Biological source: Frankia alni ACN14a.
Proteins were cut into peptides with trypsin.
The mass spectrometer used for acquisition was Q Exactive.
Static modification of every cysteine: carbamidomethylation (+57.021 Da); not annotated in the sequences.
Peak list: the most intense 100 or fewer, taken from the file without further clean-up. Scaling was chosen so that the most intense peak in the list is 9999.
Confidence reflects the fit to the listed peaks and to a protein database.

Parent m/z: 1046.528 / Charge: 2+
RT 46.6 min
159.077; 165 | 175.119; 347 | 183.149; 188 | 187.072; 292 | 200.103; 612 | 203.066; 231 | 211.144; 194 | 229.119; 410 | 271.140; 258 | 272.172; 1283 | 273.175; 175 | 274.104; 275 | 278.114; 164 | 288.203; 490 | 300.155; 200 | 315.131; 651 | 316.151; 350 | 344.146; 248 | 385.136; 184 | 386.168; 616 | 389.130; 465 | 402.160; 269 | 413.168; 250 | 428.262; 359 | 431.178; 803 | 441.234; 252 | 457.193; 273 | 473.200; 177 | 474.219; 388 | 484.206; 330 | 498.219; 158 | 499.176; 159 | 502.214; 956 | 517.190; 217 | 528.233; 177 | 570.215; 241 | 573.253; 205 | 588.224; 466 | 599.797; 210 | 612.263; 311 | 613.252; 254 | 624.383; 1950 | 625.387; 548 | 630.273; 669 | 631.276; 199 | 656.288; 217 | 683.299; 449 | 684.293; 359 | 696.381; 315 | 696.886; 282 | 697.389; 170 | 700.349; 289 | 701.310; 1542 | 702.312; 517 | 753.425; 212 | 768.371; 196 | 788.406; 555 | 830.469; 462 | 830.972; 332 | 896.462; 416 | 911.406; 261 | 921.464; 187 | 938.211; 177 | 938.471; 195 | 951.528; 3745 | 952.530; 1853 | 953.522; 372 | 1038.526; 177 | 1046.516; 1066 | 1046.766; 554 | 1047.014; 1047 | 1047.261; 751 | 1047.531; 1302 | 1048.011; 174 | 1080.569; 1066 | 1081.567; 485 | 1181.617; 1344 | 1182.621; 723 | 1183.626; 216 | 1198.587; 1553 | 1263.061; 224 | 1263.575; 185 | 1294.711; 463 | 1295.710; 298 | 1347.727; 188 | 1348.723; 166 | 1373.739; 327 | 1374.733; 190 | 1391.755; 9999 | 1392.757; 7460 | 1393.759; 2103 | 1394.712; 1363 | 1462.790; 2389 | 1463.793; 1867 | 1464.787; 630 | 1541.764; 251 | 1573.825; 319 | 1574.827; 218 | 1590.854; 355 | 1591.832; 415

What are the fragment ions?
y13 = 1391.76, y13 13C = 1392.76, y9 = 951.53, y14 = 1462.79, y13 13C2 = 1393.76, y6 = 624.38, y14 13C = 1463.79, y9 13C = 952.53, b7 = 701.31, y11 = 1181.62, y2 = 272.17, y10 = 1080.57, b5 = 502.21, b4 = 431.18, y11 13C = 1182.62, b6 = 630.27, internal DAQ = 315.13, y14 13C2 = 1464.79, internal DAQA = 386.17, internal AQ = 200.10, y6 13C = 625.39, b7 13C = 702.31, y10 13C = 1081.57, y12 = 1294.71, b7-H2O = 683.30, internal DI = 229.12, a5 = 474.22, y4 = 428.26, y15 = 1590.85, b3 = 316.15, y1 = 175.12, b5-H2O = 484.21, y13-H2O = 1373.74, y15-NH3 = 1573.83, y13^2 = 696.38, b6-H2O = 612.26, y12 13C = 1295.71, internal DA = 187.07, y13^2 13C = 696.89, internal EPTE = 457.19, internal AQA = 271.14, b6-NH3 = 613.25, internal PLTE = 441.23, b4-H2O = 413.17, internal DID = 344.15, b2 = 203.07, y15-NH3 13C = 1574.83, y11 13C2 = 1183.63, y7 = 753.43, internal IDA = 300.16, b6 13C = 631.28, internal PL = 211.14, y13-H2O 13C = 1374.73, internal PL-CO = 183.15, y2 13C = 273.18, y13^2 13C2 = 697.39, internal DA-CO = 159.08

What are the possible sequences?
SDIDAQAPLTEPTEPVGVPR
Conf.: near certain, 99%